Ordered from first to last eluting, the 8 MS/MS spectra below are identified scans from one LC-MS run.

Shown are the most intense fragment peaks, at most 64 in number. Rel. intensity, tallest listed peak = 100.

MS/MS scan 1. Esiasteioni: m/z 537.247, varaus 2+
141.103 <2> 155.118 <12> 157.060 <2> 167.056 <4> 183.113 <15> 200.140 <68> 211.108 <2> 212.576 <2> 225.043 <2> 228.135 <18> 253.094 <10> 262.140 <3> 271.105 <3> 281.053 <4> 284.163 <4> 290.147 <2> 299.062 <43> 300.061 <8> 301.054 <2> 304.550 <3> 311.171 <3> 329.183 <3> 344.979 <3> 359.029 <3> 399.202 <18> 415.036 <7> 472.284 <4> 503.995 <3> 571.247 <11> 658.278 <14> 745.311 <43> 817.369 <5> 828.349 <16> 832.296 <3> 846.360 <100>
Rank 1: NLTSSGDHDK - very strong
Measured neutral mass: 1072.479 Da
Annotated peaks:
141.103 <2> [none] 155.118 <12> [none] 157.060 <2> [none] 167.056 <4> [none] 183.113 <15> [none] 200.140 <68> [a2] 211.108 <2> [b2-NH3] 212.576 <2> [none] 225.043 <2> [none] 228.135 <18> [b2] 253.094 <10> [internal DH] 262.140 <3> [y2] 271.105 <3> [none] 281.053 <4> [none] 284.163 <4> [none] 290.147 <2> [none] 299.062 <43> [none] 300.061 <8> [none] 301.054 <2> [none] 304.550 <3> [none] 311.171 <3> [b3-H2O] 329.183 <3> [b3] 344.979 <3> [none] 359.029 <3> [none] 399.202 <18> [y3] 415.036 <7> [none] 472.284 <4> [none] 503.995 <3> [none] 571.247 <11> [y5] 658.278 <14> [y6] 745.311 <43> [y7] 817.369 <5> [none] 828.349 <16> [y8-H2O] 832.296 <3> [none] 846.360 <100> [y8]

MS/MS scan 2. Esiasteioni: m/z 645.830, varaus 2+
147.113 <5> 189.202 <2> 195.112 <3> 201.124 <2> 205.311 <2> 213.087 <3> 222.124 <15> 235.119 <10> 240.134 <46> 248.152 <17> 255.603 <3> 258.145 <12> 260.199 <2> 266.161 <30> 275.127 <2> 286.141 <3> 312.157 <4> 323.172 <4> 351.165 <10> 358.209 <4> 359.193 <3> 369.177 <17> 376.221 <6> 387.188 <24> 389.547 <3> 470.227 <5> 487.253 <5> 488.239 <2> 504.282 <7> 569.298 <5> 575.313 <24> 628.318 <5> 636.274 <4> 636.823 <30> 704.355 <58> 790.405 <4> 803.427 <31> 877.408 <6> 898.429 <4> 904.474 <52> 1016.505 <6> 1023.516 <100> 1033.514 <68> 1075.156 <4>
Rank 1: EKETVEAQQTK - very strong
Measured neutral mass: 1289.645 Da
Annotated peaks:
147.113 <5> [y1] 189.202 <2> [none] 195.112 <3> [none] 201.124 <2> [internal TV] 205.311 <2> [none] 213.087 <3> [none] 222.124 <15> [none] 235.119 <10> [none] 240.134 <46> [b2-H2O] 248.152 <17> [none] 255.603 <3> [none] 258.145 <12> [b2] 260.199 <2> [none] 266.161 <30> [none] 275.127 <2> [none] 286.141 <3> [none] 312.157 <4> [none] 323.172 <4> [none] 351.165 <10> [none] 358.209 <4> [y3-H2O] 359.193 <3> [a3] 369.177 <17> [b3-H2O] 376.221 <6> [y3] 387.188 <24> [b3] 389.547 <3> [none] 470.227 <5> [b4-H2O] 487.253 <5> [y4-NH3] 488.239 <2> [b4] 504.282 <7> [y4] 569.298 <5> [b5-H2O] 575.313 <24> [y5] 628.318 <5> [none] 636.274 <4> [none] 636.823 <30> [parent-H2O^2] 704.355 <58> [y6] 790.405 <4> [none] 803.427 <31> [y7] 877.408 <6> [none] 898.429 <4> [b8-NH3] 904.474 <52> [y8] 1016.505 <6> [y9-NH3] 1023.516 <100> [none] 1033.514 <68> [y9] 1075.156 <4> [none]

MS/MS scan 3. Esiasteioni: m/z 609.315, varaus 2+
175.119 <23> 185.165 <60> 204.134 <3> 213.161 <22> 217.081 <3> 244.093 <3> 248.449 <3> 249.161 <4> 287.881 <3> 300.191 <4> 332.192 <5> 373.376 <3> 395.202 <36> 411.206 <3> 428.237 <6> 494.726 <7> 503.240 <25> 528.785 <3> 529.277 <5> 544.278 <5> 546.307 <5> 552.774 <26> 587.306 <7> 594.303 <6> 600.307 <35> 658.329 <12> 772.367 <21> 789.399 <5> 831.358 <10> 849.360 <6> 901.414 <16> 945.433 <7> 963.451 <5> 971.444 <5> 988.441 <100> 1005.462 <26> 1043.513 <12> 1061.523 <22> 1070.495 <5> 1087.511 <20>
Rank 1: IVSENETNRR - very strong
Measured neutral mass: 1216.615 Da
Annotated peaks:
175.119 <23> [y1] 185.165 <60> [a2] 204.134 <3> [none] 213.161 <22> [b2] 217.081 <3> [internal SE] 244.093 <3> [internal EN] 248.449 <3> [none] 249.161 <4> [none] 287.881 <3> [none] 300.191 <4> [b3] 332.192 <5> [none] 373.376 <3> [none] 395.202 <36> [y6^2] 411.206 <3> [none] 428.237 <6> [y3-NH3] 494.726 <7> [y8-NH3^2] 503.240 <25> [y8^2] 528.785 <3> [none] 529.277 <5> [y4-NH3] 544.278 <5> [none] 546.307 <5> [y4] 552.774 <26> [y9^2] 587.306 <7> [none] 594.303 <6> [none] 600.307 <35> [parent-H2O^2] 658.329 <12> [y5-NH3] 772.367 <21> [y6-NH3] 789.399 <5> [y6] 831.358 <10> [none] 849.360 <6> [none] 901.414 <16> [y7-NH3] 945.433 <7> [none] 963.451 <5> [none] 971.444 <5> [none] 988.441 <100> [y8-NH3] 1005.462 <26> [y8] 1043.513 <12> [b9] 1061.523 <22> [none] 1070.495 <5> [none] 1087.511 <20> [y9-NH3]

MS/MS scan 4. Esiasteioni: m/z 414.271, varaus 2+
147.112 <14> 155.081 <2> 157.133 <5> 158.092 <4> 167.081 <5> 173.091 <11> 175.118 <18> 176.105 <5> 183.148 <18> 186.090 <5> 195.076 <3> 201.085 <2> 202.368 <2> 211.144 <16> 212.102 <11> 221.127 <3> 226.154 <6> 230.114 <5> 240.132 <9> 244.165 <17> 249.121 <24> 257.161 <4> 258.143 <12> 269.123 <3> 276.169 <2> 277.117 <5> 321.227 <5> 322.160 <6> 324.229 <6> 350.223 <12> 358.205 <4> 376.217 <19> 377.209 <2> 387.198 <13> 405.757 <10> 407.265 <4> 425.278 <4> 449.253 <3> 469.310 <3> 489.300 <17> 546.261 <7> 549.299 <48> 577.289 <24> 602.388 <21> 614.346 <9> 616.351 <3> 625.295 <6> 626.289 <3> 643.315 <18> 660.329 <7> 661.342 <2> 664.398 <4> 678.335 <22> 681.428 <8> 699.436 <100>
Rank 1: KPLLTQK - strong
Measured neutral mass: 826.527 Da
Annotated peaks:
147.112 <14> [y1] 155.081 <2> [none] 157.133 <5> [none] 158.092 <4> [none] 167.081 <5> [none] 173.091 <11> [none] 175.118 <18> [none] 176.105 <5> [none] 183.148 <18> [none] 186.090 <5> [none] 195.076 <3> [none] 201.085 <2> [none] 202.368 <2> [none] 211.144 <16> [none] 212.102 <11> [none] 221.127 <3> [none] 226.154 <6> [b2] 230.114 <5> [none] 240.132 <9> [none] 244.165 <17> [none] 249.121 <24> [none] 257.161 <4> [y2-H2O] 258.143 <12> [y2-NH3] 269.123 <3> [none] 276.169 <2> [none] 277.117 <5> [none] 321.227 <5> [b3-H2O] 322.160 <6> [none] 324.229 <6> [internal PLL] 350.223 <12> [y6^2] 358.205 <4> [y3-H2O] 376.217 <19> [y3] 377.209 <2> [none] 387.198 <13> [none] 405.757 <10> [parent-NH3^2] 407.265 <4> [none] 425.278 <4> [none] 449.253 <3> [none] 469.310 <3> [none] 489.300 <17> [y4] 546.261 <7> [none] 549.299 <48> [none] 577.289 <24> [none] 602.388 <21> [y5] 614.346 <9> [none] 616.351 <3> [none] 625.295 <6> [none] 626.289 <3> [none] 643.315 <18> [none] 660.329 <7> [none] 661.342 <2> [none] 664.398 <4> [b6-NH3] 678.335 <22> [none] 681.428 <8> [b6] 699.436 <100> [y6]

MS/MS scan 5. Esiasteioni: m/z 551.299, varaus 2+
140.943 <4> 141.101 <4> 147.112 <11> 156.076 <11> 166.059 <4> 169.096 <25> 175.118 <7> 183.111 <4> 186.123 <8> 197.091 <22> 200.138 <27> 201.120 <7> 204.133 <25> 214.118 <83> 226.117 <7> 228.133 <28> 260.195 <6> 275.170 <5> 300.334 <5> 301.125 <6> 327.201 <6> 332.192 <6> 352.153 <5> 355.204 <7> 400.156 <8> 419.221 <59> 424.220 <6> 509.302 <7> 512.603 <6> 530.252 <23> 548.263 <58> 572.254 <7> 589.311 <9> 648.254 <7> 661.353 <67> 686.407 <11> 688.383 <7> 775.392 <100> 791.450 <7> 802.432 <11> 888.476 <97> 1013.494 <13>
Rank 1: VNLNIESGAGK - very strong
Measured neutral mass: 1100.583 Da
Annotated peaks:
140.943 <4> [none] 141.101 <4> [none] 147.112 <11> [y1] 156.076 <11> [none] 166.059 <4> [none] 169.096 <25> [none] 175.118 <7> [none] 183.111 <4> [none] 186.123 <8> [a2] 197.091 <22> [b2-NH3] 200.138 <27> [internal NL-CO] 201.120 <7> [none] 204.133 <25> [y2] 214.118 <83> [b2] 226.117 <7> [none] 228.133 <28> [internal NL] 260.195 <6> [none] 275.170 <5> [y3] 300.334 <5> [none] 301.125 <6> [none] 327.201 <6> [b3] 332.192 <6> [y4] 352.153 <5> [none] 355.204 <7> [none] 400.156 <8> [none] 419.221 <59> [y5] 424.220 <6> [b4-NH3] 509.302 <7> [none] 512.603 <6> [none] 530.252 <23> [y6-H2O] 548.263 <58> [y6] 572.254 <7> [none] 589.311 <9> [none] 648.254 <7> [none] 661.353 <67> [y7] 686.407 <11> [none] 688.383 <7> [none] 775.392 <100> [y8] 791.450 <7> [none] 802.432 <11> [none] 888.476 <97> [y9] 1013.494 <13> [none]

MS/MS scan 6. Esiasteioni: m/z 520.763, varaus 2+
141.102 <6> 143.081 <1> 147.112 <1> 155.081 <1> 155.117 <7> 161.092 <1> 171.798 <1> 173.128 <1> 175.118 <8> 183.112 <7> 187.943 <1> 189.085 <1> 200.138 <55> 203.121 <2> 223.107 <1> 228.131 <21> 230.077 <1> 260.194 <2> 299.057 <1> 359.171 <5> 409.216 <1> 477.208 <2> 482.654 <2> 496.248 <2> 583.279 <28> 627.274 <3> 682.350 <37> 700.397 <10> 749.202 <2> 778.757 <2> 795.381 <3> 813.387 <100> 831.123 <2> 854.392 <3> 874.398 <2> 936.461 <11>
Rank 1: NIMVSSYAR - very strong
Measured neutral mass: 1039.511 Da
Annotated peaks:
141.102 <6> [none] 143.081 <1> [none] 147.112 <1> [none] 155.081 <1> [none] 155.117 <7> [none] 161.092 <1> [none] 171.798 <1> [none] 173.128 <1> [none] 175.118 <8> [y1] 183.112 <7> [none] 187.943 <1> [none] 189.085 <1> [none] 200.138 <55> [a2] 203.121 <2> [none] 223.107 <1> [none] 228.131 <21> [b2] 230.077 <1> [none] 260.194 <2> [none] 299.057 <1> [none] 359.171 <5> [b3] 409.216 <1> [y3] 477.208 <2> [none] 482.654 <2> [none] 496.248 <2> [y4] 583.279 <28> [y5] 627.274 <3> [none] 682.350 <37> [y6] 700.397 <10> [none] 749.202 <2> [none] 778.757 <2> [none] 795.381 <3> [none] 813.387 <100> [y7] 831.123 <2> [none] 854.392 <3> [none] 874.398 <2> [none] 936.461 <11> [none]

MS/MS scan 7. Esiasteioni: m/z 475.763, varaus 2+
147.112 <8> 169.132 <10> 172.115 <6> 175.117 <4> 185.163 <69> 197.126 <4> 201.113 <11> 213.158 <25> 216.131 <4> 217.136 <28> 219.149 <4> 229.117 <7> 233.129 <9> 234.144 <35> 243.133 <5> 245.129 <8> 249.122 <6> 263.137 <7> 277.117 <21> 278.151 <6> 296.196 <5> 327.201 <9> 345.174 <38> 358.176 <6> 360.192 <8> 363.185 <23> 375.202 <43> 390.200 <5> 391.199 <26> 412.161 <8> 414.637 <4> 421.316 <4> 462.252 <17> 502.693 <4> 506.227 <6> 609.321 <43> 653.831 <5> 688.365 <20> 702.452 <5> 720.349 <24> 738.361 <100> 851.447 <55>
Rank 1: VLEFVESK - very strong
Measured neutral mass: 949.511 Da
Annotated peaks:
147.112 <8> [y1] 169.132 <10> [none] 172.115 <6> [none] 175.117 <4> [none] 185.163 <69> [a2] 197.126 <4> [none] 201.113 <11> [none] 213.158 <25> [b2] 216.131 <4> [y2-H2O] 217.136 <28> [none] 219.149 <4> [none] 229.117 <7> [internal VE] 233.129 <9> [none] 234.144 <35> [y2] 243.133 <5> [internal LE] 245.129 <8> [none] 249.122 <6> [internal EF-CO] 263.137 <7> [none] 277.117 <21> [internal EF] 278.151 <6> [none] 296.196 <5> [none] 327.201 <9> [none] 345.174 <38> [y3-H2O] 358.176 <6> [none] 360.192 <8> [none] 363.185 <23> [y3] 375.202 <43> [none] 390.200 <5> [internal LEF] 391.199 <26> [none] 412.161 <8> [none] 414.637 <4> [none] 421.316 <4> [none] 462.252 <17> [y4] 502.693 <4> [none] 506.227 <6> [none] 609.321 <43> [y5] 653.831 <5> [none] 688.365 <20> [none] 702.452 <5> [none] 720.349 <24> [y6-H2O] 738.361 <100> [y6] 851.447 <55> [y7]

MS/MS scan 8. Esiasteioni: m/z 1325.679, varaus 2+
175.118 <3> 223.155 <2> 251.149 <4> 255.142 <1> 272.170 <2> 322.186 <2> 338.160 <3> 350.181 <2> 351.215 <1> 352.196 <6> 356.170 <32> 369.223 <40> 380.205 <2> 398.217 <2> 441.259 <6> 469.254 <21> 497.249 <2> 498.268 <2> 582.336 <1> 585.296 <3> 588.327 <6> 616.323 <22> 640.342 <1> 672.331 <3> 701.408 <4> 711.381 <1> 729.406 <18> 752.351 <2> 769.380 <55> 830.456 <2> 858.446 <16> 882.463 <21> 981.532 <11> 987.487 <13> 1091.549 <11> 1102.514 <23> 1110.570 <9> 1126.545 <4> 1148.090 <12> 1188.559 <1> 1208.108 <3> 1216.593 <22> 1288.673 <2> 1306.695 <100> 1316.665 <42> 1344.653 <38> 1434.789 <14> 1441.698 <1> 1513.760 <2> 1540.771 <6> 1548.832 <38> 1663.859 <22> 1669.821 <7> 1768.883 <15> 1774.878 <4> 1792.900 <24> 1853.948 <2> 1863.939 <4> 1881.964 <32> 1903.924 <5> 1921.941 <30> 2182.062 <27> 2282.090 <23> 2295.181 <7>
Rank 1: FAHLFLEEDNKPVEVLPSSEPPR - very strong
Measured neutral mass: 2649.343 Da
Annotated peaks:
175.118 <3> [y1] 223.155 <2> [internal HL-CO] 251.149 <4> [internal HL] 255.142 <1> [y2-NH3] 272.170 <2> [y2] 322.186 <2> [internal AHL] 338.160 <3> [b3-H2O] 350.181 <2> [none] 351.215 <1> [y3-H2O] 352.196 <6> [y3-NH3] 356.170 <32> [b3] 369.223 <40> [y3] 380.205 <2> [none] 398.217 <2> [internal HLF] 441.259 <6> [a4] 469.254 <21> [b4] 497.249 <2> [none] 498.268 <2> [y4] 582.336 <1> [none] 585.296 <3> [y5] 588.327 <6> [a5] 616.323 <22> [b5] 640.342 <1> [none] 672.331 <3> [y6] 701.408 <4> [a6] 711.381 <1> [none] 729.406 <18> [b6] 752.351 <2> [y7-NH3] 769.380 <55> [y7] 830.456 <2> [a7] 858.446 <16> [b7] 882.463 <21> [y8] 981.532 <11> [y9] 987.487 <13> [b8] 1091.549 <11> [y19^2] 1102.514 <23> [b9] 1110.570 <9> [y10] 1126.545 <4> [none] 1148.090 <12> [y20^2] 1188.559 <1> [none] 1208.108 <3> [y21-NH3^2] 1216.593 <22> [none] 1288.673 <2> [y12-H2O] 1306.695 <100> [y12] 1316.665 <42> [parent-H2O^2] 1344.653 <38> [b11] 1434.789 <14> [y13] 1441.698 <1> [b12] 1513.760 <2> [none] 1540.771 <6> [b13] 1548.832 <38> [y14] 1663.859 <22> [y15] 1669.821 <7> [b14] 1768.883 <15> [b15] 1774.878 <4> [y16-H2O] 1792.900 <24> [y16] 1853.948 <2> [none] 1863.939 <4> [none] 1881.964 <32> [b16] 1903.924 <5> [y17-H2O] 1921.941 <30> [y17] 2182.062 <27> [none] 2282.090 <23> [none] 2295.181 <7> [y20]

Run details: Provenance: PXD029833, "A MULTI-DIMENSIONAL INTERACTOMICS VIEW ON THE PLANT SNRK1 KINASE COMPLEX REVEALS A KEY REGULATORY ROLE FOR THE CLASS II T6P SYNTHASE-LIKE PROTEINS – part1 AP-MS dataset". The sample was prepared from Arabidopsis thaliana. The protein sample was treated with trypsin for digestion.